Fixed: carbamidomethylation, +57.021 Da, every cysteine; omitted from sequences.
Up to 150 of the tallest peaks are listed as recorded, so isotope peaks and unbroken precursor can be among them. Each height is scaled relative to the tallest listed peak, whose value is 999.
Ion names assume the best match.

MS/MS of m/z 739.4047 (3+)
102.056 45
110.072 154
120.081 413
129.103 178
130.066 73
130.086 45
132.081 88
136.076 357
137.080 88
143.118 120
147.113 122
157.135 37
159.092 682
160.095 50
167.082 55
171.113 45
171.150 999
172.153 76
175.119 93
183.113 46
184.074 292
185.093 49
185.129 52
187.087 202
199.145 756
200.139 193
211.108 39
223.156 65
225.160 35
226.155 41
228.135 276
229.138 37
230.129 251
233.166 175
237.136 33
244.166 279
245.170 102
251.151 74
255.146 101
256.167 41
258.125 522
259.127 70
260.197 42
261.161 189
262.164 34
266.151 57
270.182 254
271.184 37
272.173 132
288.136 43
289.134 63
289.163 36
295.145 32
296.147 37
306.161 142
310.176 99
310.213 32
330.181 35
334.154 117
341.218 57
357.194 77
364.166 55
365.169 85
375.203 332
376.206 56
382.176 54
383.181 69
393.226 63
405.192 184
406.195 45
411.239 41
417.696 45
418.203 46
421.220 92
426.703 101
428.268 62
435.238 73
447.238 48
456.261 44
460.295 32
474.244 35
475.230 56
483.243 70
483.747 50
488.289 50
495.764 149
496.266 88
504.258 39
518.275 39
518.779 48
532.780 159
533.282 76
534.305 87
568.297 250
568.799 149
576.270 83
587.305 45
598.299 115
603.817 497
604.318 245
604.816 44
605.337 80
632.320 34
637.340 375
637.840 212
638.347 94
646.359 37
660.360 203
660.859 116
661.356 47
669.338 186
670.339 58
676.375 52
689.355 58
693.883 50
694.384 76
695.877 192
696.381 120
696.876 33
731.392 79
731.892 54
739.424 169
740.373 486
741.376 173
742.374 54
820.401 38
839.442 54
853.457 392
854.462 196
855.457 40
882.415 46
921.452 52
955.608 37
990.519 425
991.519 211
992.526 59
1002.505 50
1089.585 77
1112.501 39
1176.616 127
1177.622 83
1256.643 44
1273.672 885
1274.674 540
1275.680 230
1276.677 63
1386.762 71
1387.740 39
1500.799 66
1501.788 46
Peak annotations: 175.119 [y1]; 272.173 [y2]; 435.238 [y3]; 598.299 [y4]; 669.338 [y5]; 853.457 [y7]; 990.519 [y8]; 495.764 [y8++]; 1089.585 [y9]; 1176.616 [y10]; 1273.672 [y11]; 637.340 [y11++]; 1386.762 [y12]; 693.883 [y12++]; 1500.799 [y13]; 199.145 [b2]; 270.182 [b3]; 456.261 [b4]; 255.146 [y2-NH3]; 1256.643 [y11-NH3]; 171.150 [a2]; 428.268 [a4]; 143.118 [int(VA-CO)]; 157.135 [int(LA-CO)]; 167.082 [int(PS-H2O)]; 171.113 [int(VA)]; 185.093 [int(PS)]; 185.129 [int(LA)]; 200.139 [int(LN-CO)]; 223.156 [int(HL-CO)]; 228.135 [int(LN)]; 230.129 [int(AW-CO)]; 233.166 [int(FL-CO)]; 237.136 [int(VH)]; 251.151 [int(HL)]; 256.167 [int(LAA)]; 258.125 [int(AW)]; 261.161 [int(FL)]; 306.161 [int(WF-CO)]; 334.154 [int(WF)]; 341.218 [int(LNL)]; 357.194 [int(VAW)]; 375.203 [int(FLN)]; 393.226 [int(HLAA)]; 405.192 [int(AWF)]; 421.220 [int(PSVH)]; 447.238 [int(WFL)]; 488.289 [int(FLNL)]; 518.275 [int(AWFL)]; 534.305 [int(PSVHL)]; 110.072 [imm. H]; 120.081 [imm. F]; 136.076 [imm. Y]; 159.092 [imm. W]; 137.080 [imm. Y 13C]; 160.095 [imm. W 13C]; 172.153 [a2 13C]; 229.138 [int(LN) 13C]; 259.127 [int(AW) 13C]; 262.164 [int(FL) 13C]; 271.184 [b3 13C]; 376.206 [int(FLN) 13C]; 406.195 [int(AWF) 13C]; 496.266 [y8++ 13C]; 637.840 [y11++ 13C]; 638.347 [y11++ 13C2]; 670.339 [y5 13C]; 694.384 [y12++ 13C]; 854.462 [y7 13C]; 991.519 [y8 13C]; 992.526 [y8 13C2]; 1177.622 [y10 13C]; 1274.674 [y11 13C]; 1275.680 [y11 13C2]; 1276.677 [y11 13C3]
Putative peptide: VVAWFLNLPSVHLAAYYPR - 0.99
Modified residues: none
Theoretical neutral mass: 2215.1942 Da
Share of listed intensity explained: 65%
Bonds covered: 15 of 18
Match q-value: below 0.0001
Neutral mass: 2215.192 Da
Order taken from the database: F5-L6, L13-A14

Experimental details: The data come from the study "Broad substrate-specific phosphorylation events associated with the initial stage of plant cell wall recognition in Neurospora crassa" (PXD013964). Sample source (organism): Neurospora crassa. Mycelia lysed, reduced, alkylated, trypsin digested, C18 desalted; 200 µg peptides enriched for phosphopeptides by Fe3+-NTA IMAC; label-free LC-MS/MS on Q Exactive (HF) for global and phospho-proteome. The protease used was trypsin.